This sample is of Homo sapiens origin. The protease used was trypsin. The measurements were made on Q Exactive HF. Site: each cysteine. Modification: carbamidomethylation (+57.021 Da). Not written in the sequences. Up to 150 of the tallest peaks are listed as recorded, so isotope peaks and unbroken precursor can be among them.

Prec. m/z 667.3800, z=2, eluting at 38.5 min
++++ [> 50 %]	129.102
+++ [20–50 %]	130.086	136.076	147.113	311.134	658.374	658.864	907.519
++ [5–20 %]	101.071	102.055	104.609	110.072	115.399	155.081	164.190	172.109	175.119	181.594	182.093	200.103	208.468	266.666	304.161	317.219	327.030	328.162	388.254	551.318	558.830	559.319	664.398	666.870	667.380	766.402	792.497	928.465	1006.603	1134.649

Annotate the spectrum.
147.113 → y(1)
317.219 → y(3)
388.254 → y(4)
551.318 → y(5)
664.398 → y(6)
792.497 → y(7)
907.519 → y(8)
1006.603 → y(9)
1134.649 → y(10)
200.103 → b(2)
328.162 → b(3)
129.102 → y(1)-18
130.086 → y(1)-17
558.830 → y(10)-18^2
559.319 → y(10)-17^2
182.093 → b(2)-18
311.134 → b(3)-17
766.402 → b(7)-17
101.071 → a(1)
172.109 → a(2)
658.374 → parent-18^2
658.864 → parent-17^2
667.380 → parent^2
136.076 → Imm-Y

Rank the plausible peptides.
QAQVDKLYAGLK, probability 99%

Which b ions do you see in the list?
b2 and b3.

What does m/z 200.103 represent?
The ion b(2) gives the peak at m/z 200.103; it corresponds to the first 2 residues (QA), charge 1+.

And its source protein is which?
Spectrin beta chain, non-erythrocytic 2 (SPTBN2, O15020), residues 1669 to 1680.

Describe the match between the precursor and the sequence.
The m/z calculates to 667.3774, so the error is +4.0 ppm.